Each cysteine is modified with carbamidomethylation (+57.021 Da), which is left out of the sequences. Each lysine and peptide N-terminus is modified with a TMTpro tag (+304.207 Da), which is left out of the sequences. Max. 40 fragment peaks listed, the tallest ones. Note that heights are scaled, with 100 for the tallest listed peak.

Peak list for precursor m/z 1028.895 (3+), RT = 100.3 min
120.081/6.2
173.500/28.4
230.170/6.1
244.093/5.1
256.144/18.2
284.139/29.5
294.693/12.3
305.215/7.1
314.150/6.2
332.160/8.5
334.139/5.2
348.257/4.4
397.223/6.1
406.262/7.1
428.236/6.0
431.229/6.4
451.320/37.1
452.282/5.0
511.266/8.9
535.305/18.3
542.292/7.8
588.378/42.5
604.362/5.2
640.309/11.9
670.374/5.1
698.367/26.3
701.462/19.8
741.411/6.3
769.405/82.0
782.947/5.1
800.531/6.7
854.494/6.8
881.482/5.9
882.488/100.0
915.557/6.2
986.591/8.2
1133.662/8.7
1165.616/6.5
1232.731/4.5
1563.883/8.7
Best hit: TEYAIPWLNEPSFVFADVIHK, 99%
Theoretical neutral mass: 3083.6617 Da
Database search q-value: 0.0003
Neutral mass: 3083.663 Da
Order not shown by the fragments: P6-W7, L8-E10, P11-F13
Ion assignments:
imm F	120.081
internal NE	244.093
internal PW-CO	256.144
internal PW	284.139
y2++	294.693
tag ion	305.215
internal PSF-H2O	314.150
internal PSF	332.160
internal FAD	334.139
internal IPW	397.223
b1+	406.262
internal PSFV	431.229
y1+	451.320
internal PWLN	511.266
b2+	535.305
y2+	588.378
internal PWLNE	640.309
a3+	670.374
b3+	698.367
y3+	701.462
a4+	741.411
b4+	769.405
y4+	800.531
a5+	854.494
b5+	882.488
y5+	915.557
y6+	986.591
y7+	1133.662
b7+	1165.616
y8+	1232.731
y11+	1563.883

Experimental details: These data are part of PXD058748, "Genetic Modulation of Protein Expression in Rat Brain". The sample was taken from Rattus norvegicus. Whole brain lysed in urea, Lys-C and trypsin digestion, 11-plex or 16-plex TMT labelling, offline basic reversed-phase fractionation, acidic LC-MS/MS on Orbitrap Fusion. Sample details: material: whole brain. Peptides were produced with trypsin as the protease. Fragmentation: HCD; instrument: Orbitrap Fusion.